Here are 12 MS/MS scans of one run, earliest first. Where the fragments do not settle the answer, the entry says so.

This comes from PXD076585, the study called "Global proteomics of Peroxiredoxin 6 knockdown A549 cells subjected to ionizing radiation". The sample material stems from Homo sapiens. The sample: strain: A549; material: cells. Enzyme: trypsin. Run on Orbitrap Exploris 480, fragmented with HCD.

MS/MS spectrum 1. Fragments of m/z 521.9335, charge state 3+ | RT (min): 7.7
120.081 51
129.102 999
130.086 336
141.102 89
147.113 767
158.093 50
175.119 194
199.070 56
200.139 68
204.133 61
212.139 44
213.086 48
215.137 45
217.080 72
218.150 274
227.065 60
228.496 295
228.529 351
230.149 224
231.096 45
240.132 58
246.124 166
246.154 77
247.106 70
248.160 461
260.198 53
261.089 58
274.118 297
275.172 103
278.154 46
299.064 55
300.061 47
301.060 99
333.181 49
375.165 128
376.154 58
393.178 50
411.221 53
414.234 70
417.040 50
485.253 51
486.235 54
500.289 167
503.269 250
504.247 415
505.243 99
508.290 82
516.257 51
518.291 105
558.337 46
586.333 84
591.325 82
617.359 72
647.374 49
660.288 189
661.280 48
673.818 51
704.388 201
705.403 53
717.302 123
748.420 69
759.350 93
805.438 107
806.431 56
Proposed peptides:
1. KETEGDVTSVK[Carbamidomethyl]DAK - moderate, 65%
2. KETEGDVTSVKD[Carbamidomethyl]AK - very weak, 10%
Fragment ions, taking the likeliest candidate:
- 147.113: y1
- 218.150: y2
- 333.181: y3
- 518.291: y4
- 617.359: y5
- 704.388: y6
- 805.438: y7
- 660.288: b6
- 759.350: b7
- 673.818: b12++
- 129.102: y1-H2O
- 130.086: y1-NH3
- 200.139: y2-H2O
- 500.289: y4-H2O
- 240.132: b2-H2O
- 230.149: a2
- 516.257: prec-NH3+++

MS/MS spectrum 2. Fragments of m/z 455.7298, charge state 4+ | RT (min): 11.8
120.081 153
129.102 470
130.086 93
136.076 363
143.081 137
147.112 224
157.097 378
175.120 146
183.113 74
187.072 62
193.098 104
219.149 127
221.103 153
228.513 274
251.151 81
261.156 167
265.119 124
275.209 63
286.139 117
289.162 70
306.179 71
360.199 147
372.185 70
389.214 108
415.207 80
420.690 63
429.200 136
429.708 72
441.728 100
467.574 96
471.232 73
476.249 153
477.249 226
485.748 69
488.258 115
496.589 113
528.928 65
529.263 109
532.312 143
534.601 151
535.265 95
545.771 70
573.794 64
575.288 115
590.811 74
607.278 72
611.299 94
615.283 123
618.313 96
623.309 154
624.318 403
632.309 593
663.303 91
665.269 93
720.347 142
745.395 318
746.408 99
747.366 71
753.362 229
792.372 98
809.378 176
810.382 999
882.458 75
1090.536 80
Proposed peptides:
1. [Carbamidomethyl]-LNSHMNALHLGSQANR - weak, 55%
2. LNSH[Carbamidomethyl]MNALHLGSQANR - very weak, 10%
3. LNSHM[Carbamidomethyl]NALHLGSQANR - very weak, 10%
Fragment ions, taking the likeliest candidate:
- 175.120: y1
- 289.162: y2
- 360.199: y3
- 488.258: y4
- 575.288: y5
- 632.309: y6
- 745.395: y7
- 882.458: y8
- 441.728: y8++
- 590.811: y11++
- 372.185: b3
- 623.309: b11++
- 471.232: y4-NH3
- 615.283: y6-NH3

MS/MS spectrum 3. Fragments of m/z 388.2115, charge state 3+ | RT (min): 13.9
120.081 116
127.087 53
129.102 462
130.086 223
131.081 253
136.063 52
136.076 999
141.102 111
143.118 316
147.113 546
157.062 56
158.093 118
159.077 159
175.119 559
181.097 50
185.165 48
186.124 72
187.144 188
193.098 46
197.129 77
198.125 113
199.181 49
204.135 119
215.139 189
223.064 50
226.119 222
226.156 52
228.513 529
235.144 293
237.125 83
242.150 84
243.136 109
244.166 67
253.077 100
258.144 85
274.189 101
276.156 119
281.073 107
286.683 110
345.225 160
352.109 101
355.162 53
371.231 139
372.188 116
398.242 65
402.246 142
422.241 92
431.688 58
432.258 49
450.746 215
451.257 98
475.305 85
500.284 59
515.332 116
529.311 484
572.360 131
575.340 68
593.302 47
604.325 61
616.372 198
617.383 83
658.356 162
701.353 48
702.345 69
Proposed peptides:
1. YVGK[Carbamidomethyl]EPSGLR - moderate, 70%
Fragment ions:
- 175.119: y1
- 345.225: y3
- 432.258: y4
- 529.311: y5
- 658.356: y6
- 422.241: y7++
- 450.746: y8++
- 500.284: y9++
- 158.093: y1-NH3
- 235.144: a2
- 258.144: int SGL
- 372.188: int GK[Carbamidomethyl]E
- 136.076: imm Y

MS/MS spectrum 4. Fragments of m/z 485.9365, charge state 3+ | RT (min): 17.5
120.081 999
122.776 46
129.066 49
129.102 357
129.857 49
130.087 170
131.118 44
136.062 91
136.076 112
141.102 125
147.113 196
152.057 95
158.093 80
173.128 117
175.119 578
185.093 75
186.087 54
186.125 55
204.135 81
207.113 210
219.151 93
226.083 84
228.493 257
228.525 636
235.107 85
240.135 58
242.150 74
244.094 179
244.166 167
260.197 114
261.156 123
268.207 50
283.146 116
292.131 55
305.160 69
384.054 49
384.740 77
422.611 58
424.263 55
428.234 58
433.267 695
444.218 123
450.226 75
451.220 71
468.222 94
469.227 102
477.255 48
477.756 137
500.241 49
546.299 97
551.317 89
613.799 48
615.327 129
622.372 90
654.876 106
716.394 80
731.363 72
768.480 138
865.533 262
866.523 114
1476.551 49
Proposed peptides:
1. FSLQDPPNK[Carbamidomethyl]KPK - very weak, 35%
2. FSLQDPPNKK[Carbamidomethyl]PK - very weak, 35%
Fragment ions, taking the likeliest candidate:
- 147.113: y1
- 244.166: y2
- 768.480: y6
- 384.740: y6++
- 865.533: y7
- 433.267: y7++
- 654.876: y11++
- 235.107: b2
- 129.102: y1-H2O
- 130.087: y1-NH3
- 546.299: y9-NH3++
- 207.113: a2
- 622.372: int PPNK[Carbamidomethyl]K
- 120.081: imm F

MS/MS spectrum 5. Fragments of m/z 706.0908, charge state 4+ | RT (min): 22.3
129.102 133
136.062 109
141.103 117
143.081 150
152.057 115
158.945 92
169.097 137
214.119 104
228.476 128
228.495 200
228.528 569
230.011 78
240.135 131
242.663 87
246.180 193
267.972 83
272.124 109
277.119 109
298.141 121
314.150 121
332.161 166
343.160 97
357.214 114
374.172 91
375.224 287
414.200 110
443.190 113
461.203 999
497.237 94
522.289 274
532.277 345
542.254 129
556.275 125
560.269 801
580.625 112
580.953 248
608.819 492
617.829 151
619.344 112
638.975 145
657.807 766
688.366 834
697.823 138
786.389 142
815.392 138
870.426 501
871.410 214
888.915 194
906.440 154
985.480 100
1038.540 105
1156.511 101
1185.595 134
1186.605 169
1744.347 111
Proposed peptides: unidentified

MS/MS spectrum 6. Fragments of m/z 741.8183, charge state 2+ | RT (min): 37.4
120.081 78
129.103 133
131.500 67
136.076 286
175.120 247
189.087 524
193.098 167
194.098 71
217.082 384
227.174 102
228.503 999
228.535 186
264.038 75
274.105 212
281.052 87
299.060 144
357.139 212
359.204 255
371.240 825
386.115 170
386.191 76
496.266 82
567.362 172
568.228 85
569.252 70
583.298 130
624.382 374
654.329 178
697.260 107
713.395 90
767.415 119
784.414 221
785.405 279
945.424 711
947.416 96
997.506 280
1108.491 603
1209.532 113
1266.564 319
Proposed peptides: unassigned

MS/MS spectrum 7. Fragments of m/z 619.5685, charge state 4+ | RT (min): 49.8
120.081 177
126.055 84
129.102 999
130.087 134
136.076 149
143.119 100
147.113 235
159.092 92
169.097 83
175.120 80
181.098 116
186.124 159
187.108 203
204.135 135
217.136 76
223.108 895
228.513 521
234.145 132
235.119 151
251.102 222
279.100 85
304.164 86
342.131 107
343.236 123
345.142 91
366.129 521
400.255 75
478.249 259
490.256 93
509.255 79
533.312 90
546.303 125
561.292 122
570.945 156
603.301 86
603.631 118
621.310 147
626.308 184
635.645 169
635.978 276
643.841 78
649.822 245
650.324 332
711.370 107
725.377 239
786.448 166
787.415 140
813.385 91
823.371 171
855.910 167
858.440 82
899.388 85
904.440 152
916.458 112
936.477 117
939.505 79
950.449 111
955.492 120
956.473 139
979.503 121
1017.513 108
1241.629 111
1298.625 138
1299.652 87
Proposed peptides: not identified

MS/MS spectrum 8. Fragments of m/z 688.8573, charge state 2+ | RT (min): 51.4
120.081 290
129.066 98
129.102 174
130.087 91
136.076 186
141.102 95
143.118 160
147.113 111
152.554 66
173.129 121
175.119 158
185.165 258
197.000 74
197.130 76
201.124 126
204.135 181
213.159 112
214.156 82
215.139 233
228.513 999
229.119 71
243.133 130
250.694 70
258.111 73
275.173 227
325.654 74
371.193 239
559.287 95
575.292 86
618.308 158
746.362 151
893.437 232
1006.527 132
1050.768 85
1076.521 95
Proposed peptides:
1. LEQLFQDE[Carbamidomethyl]VAK - very weak, 30%
2. LEQLFQD[Carbamidomethyl]EVAK - very weak, 30%
Fragment ions, taking the likeliest candidate:
- 147.113: y1
- 618.308: y5
- 746.362: y6
- 893.437: y7
- 1006.527: y8
- 243.133: b2
- 371.193: b3
- 129.102: y1-H2O
- 130.087: y1-NH3
- 201.124: y2-NH3
- 215.139: a2
- 120.081: imm F

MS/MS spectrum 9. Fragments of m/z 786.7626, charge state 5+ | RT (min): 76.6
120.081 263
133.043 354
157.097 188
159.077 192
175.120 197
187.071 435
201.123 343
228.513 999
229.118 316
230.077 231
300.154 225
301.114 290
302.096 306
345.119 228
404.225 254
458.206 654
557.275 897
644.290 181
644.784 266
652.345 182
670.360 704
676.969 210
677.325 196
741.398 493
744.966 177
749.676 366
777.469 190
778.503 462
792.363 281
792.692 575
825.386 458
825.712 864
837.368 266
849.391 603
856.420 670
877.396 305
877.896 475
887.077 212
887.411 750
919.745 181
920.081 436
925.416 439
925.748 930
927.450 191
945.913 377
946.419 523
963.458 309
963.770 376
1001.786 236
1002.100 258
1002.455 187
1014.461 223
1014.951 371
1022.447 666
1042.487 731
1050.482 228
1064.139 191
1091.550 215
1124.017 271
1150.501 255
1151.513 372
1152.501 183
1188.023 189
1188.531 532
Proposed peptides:
1. SPC[Carbamidomethyl]IVLADADLDNAVEFAHHGVFYHQ[Deamidated]GQC[Carbamidomethyl]C[Carbamidomethyl]IAASR - moderate, 75%
2. SPC[Carbamidomethyl]IVLADADLDNAVEFAHHGVFYHQGQC[Carbamidomethyl]C[Carbamidomethyl]IAASR at M+1 - very weak, 5%
Fragment ions, taking the likeliest candidate:
- 175.120: y1
- 404.225: y4
- 837.368: y7
- 1022.447: y9
- 1151.513: y10
- 644.784: y11++
- 849.391: y14++
- 877.896: y15++
- 946.419: y16++
- 1014.951: y17++
- 676.969: y17+++
- 1050.482: y18++
- 1124.017: y19++
- 749.676: y19+++
- 1188.531: y20++
- 792.692: y20+++
- 825.712: y21+++
- 887.411: y23+++
- 925.748: y24+++
- 1001.786: y26+++
- 345.119: b3
- 458.206: b4
- 557.275: b5
- 670.360: b6
- 741.398: b7
- 856.420: b8
- 927.450: b9
- 1042.487: b10
- 652.345: b6-H2O
- 157.097: a2
- 159.077: int AS
- 187.071: int AD
- 201.123: int DL-CO
- 229.118: int DL
- 230.077: int DN
- 300.154: int LAD
- 301.114: int DNA
- 302.096: int DAD
- 120.081: imm F
- 133.043: imm C(cam)

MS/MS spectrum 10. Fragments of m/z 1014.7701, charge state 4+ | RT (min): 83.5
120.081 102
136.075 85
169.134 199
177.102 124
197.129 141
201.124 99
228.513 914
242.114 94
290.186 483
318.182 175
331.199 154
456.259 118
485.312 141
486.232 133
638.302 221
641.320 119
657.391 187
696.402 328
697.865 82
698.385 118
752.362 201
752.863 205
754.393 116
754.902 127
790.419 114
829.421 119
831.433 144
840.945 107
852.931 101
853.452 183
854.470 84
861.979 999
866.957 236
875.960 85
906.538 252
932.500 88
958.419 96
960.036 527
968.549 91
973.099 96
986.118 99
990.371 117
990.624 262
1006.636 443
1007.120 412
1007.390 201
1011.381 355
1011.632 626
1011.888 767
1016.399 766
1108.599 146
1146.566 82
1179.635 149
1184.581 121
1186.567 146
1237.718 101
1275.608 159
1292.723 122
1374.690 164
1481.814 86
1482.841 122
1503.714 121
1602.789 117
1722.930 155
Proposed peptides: not identified

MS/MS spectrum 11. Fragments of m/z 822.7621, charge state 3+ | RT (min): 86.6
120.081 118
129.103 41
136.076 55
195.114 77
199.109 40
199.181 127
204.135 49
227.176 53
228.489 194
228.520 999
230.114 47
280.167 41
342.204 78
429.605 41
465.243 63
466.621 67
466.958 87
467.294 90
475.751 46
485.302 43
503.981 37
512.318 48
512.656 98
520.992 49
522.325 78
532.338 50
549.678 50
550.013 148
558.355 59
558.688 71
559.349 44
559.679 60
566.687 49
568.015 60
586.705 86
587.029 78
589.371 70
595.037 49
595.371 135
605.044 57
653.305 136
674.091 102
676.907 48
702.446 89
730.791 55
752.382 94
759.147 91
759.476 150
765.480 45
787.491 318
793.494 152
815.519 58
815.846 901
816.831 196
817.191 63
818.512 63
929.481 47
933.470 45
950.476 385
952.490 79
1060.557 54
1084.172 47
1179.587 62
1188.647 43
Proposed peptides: not identified

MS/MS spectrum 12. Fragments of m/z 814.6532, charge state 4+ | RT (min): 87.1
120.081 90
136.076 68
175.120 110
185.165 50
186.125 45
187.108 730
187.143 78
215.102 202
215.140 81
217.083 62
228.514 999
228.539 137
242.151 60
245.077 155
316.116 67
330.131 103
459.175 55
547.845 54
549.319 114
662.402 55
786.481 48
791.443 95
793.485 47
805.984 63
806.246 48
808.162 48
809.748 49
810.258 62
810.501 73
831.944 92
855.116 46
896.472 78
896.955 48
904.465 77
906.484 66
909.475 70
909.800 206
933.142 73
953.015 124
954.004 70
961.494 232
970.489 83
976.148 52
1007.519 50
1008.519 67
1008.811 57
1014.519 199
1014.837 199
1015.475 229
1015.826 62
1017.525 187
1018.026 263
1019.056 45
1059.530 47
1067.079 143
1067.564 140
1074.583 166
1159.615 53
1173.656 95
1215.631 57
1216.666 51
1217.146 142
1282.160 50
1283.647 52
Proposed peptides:
1. DVDEAYMNK[Carbamidomethyl]VELESRLEGLTDEINFLR - weak, 60%
2. DVDEAYM[Carbamidomethyl]NKVELESRLEGLTDEINFLR - very weak, 10%
Fragment ions, taking the likeliest candidate:
- 175.120: y1
- 549.319: y4
- 662.402: y5
- 791.443: y6
- 906.484: y7
- 1007.519: y8
- 831.944: y14++
- 896.472: y15++
- 953.015: y16++
- 1017.525: y17++
- 1067.079: y18++
- 1159.615: y19++
- 1216.666: y20++
- 1282.160: y21++
- 855.116: y21+++
- 909.475: y22+++
- 933.142: y23+++
- 976.148: y24+++
- 1014.519: y25+++
- 215.102: b2
- 330.131: b3
- 459.175: b4
- 1008.519: y17-H2O++
- 187.108: a2
- 215.140: int LT
- 217.083: int ES
- 245.077: int DE
- 316.116: int DEA
- 120.081: imm F
- 136.076: imm Y
- 1018.026: y17++ isotope